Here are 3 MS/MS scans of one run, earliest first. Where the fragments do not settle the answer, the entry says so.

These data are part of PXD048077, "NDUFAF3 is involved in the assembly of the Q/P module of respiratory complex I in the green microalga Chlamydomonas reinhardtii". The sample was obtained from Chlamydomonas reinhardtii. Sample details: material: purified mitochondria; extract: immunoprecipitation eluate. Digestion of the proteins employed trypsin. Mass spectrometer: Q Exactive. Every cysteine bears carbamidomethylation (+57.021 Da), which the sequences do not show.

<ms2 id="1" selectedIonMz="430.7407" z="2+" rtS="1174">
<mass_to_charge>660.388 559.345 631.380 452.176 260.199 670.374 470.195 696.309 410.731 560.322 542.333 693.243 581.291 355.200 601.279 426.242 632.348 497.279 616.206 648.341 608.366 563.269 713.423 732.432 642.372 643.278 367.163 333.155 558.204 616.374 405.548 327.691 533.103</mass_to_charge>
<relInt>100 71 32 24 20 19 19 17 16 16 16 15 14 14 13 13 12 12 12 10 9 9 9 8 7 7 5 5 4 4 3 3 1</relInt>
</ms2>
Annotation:
  260.20 y2
  559.35 y5
  660.39 y6
  601.28 b6
  642.37 y6-H2O
  713.42 y7-H2O
  470.20 b5-H2O
Peptide matches:
- EATEGLLK (very weak, 25%)

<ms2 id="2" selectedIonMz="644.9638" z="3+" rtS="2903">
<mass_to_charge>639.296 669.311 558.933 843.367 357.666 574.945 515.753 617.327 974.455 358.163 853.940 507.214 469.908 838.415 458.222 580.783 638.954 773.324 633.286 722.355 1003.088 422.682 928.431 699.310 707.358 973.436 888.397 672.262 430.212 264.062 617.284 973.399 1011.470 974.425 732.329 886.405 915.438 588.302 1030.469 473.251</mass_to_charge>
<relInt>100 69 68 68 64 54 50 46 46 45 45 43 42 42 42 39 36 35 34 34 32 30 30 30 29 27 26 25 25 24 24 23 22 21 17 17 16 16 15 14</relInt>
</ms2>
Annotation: none made
Peptide matches: unidentified

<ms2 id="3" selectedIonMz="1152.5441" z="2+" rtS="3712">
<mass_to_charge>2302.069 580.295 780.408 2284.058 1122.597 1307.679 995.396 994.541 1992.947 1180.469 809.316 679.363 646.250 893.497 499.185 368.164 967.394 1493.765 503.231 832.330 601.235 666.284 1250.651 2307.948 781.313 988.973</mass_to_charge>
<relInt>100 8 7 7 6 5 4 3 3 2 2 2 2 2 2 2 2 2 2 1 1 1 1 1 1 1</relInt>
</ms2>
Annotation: none made
Peptide matches: no reliable match